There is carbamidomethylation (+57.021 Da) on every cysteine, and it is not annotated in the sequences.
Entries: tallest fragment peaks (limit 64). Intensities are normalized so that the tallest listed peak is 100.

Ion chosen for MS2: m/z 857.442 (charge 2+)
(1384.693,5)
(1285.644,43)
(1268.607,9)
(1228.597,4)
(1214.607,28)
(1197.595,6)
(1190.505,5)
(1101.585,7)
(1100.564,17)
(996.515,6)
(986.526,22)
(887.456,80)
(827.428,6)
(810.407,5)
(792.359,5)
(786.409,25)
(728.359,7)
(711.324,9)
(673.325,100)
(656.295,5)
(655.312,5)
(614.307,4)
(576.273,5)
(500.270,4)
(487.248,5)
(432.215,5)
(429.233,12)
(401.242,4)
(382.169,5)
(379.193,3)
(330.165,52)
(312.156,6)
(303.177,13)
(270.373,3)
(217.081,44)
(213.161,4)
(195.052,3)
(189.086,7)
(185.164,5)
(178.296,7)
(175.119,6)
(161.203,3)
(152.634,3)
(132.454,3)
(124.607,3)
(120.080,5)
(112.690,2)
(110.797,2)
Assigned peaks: 175.119 -> y1 +R; 303.177 -> y2 +Q; 432.215 -> y3 +E; 576.273 -> y5 +SG; 673.325 -> y6 +P; 786.409 -> y7 +L; 887.456 -> y8 +T; 986.526 -> y9 +V; 1100.564 -> y10 +N; 1214.607 -> y11 +N; 1285.644 -> y12 +A; 217.081 -> b2 +SE; 330.165 -> b3 +L; 429.233 -> b4 +V; 500.270 -> b5 +A; 614.307 -> b6 +N; 728.359 -> b7 +N; 827.428 -> b8 +V; 655.312 -> y6-H2O; 656.295 -> y6-NH3; 1197.595 -> y11-NH3; 312.156 -> b3-H2O; 711.324 -> b7-NH3; 189.086 -> a2; 185.164 -> int. LV-CO; 213.161 -> int. LV
Putative IDs:
  SELVANNVTLPSGEQR (0.99)
PTMs: none; Elemental formula: C71H120N22O27; Theoretical neutral mass: 1712.8693 Da; Intensity explained: 84%; Bond coverage: 13 of 15; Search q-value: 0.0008; Order not fixed by the main ion series: S1-E2, S12-G13

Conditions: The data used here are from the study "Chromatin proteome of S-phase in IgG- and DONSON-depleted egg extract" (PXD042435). Organism(s): Xenopus laevis. The sample: material: egg extract replicating chromatin; fraction: band 07. The sample was digested using trypsin. Instrument: Orbitrap Fusion Lumos.